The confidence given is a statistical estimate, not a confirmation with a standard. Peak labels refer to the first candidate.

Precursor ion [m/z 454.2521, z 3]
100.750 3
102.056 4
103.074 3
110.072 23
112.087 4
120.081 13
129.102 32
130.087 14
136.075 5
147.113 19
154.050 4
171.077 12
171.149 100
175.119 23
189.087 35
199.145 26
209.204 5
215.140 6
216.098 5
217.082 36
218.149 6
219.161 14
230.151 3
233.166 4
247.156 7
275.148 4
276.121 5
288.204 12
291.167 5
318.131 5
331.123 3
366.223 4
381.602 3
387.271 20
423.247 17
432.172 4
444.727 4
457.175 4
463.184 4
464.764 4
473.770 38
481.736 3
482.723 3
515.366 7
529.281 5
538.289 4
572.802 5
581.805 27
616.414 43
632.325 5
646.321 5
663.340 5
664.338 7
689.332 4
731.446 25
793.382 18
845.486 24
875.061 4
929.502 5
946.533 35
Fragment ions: 102.056 immonium E | 112.087 immonium R-NH3 | 171.149 a2 | 175.119 y1 | 189.087 SE-CO internal | 199.145 b2 | 216.098 TN internal | 217.082 SE internal | 230.151 TK internal | 288.204 y2 | 318.131 SET internal | 331.123 TND internal | 366.223 y6++ | 387.271 y3 | 423.247 y7++ | 432.172 SETN internal | 464.764 y8-H2O++ | 473.770 y8++ | 515.366 y4 | 529.281 y9-H2O++ | 538.289 y9++ | 572.802 y10-H2O++ | 581.805 y10++ | 616.414 y5 | 731.446 y6 | 845.486 y7 | 929.502 y8-NH3 | 946.533 y8
What it could be: {"VVSETNDTKVLR": 0.99}
Elemental formula: C57H101N17O21
Precursor mass error: -1.0 ppm
Backbone bonds with an ion: 10 of 11
Source protein: Keratin, type I cytoskeletal 18 (KRT18, P05783)
Location: 418-429
Species: Homo sapiens
Measured neutral mass: 1359.734 Da
Stretches of unproven order: none

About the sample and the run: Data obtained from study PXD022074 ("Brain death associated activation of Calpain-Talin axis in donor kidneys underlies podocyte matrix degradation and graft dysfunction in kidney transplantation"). The sample material stems from Homo sapiens. Proteolytic enzyme: trypsin. Instrument = Q Exactive HF.